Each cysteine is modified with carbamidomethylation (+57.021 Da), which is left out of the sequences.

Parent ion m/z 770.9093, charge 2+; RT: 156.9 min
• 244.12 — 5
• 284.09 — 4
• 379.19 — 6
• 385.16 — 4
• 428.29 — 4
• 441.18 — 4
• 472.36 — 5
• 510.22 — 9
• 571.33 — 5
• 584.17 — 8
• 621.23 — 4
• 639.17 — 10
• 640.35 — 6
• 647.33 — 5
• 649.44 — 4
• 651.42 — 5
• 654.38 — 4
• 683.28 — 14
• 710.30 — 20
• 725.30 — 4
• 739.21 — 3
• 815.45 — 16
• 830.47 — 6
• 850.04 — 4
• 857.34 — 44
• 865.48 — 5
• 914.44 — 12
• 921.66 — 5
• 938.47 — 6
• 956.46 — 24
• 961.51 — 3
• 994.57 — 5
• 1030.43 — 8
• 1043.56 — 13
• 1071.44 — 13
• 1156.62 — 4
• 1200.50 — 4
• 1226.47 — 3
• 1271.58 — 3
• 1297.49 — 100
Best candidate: TPADIEVMIANAAPK (99%)
Calculated mass: 1539.7967 Da; Backbone bonds with an ion: 9 of 14; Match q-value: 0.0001; Residues whose order the peaks leave open: T1-A3, A10-A12, P14-K15
What each peak is:
244.12 y2
571.33 y6
815.45 y8
914.44 y9
1043.56 y10
1156.62 y11
1271.58 y12
385.16 b4
857.34 b8
1226.47 b12
1297.49 b13

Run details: The sample material stems from Leishmania donovani. Sample conditions: strain: HU3; material: promastigote cells; time: mid-logarithmic growth phase; medium: RPMI with 10% fetal bovine serum and hemin. The proteins underwent trypsin digestion. MS used: LTQ Orbitrap Velos. Fragment tolerance: 0.5 m/z.